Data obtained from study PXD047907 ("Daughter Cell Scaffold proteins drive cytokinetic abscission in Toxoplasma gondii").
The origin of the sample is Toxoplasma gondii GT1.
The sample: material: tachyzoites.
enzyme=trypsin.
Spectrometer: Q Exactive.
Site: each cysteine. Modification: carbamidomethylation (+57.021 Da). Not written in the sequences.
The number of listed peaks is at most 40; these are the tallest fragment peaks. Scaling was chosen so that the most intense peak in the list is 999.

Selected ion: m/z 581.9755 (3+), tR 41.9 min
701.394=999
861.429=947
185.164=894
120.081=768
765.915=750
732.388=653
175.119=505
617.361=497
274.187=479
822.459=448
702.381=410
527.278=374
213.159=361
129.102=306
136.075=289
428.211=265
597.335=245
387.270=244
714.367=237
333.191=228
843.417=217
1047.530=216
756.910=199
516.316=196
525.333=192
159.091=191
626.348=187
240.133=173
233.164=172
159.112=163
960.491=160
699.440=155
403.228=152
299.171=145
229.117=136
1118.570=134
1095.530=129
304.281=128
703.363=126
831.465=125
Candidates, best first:
1. AGAEVVVASVEDTEIVR (prob. 0.99)
Chemical formula: C74H126N20O28 | Calculated monoisotopic mass: 1742.9050 Da | Precursor mass error: -0.2 ppm | Protein match: DJ-1 family protein (TGGT1_214290, A0A125YQ11) | Position in protein: 99-115 | Order not shown by the fragments: A1-V5
Peak identities: [(175.119, "y1 +R"), (274.187, "y2 +V"), (387.270, "y3 +I"), (516.316, "y4 +E"), (617.361, "y5 +T"), (732.388, "y6 +D"), (861.429, "y7 +E"), (960.491, "y8 +V"), (1047.530, "y9 +S"), (1118.570, "y10 +A"), (428.211, "b5"), (527.278, "b6 +V"), (626.348, "b7 +V"), (843.417, "y7-H2O"), (185.164, "internal IV-CO"), (213.159, "internal IV"), (229.117, "internal EV")]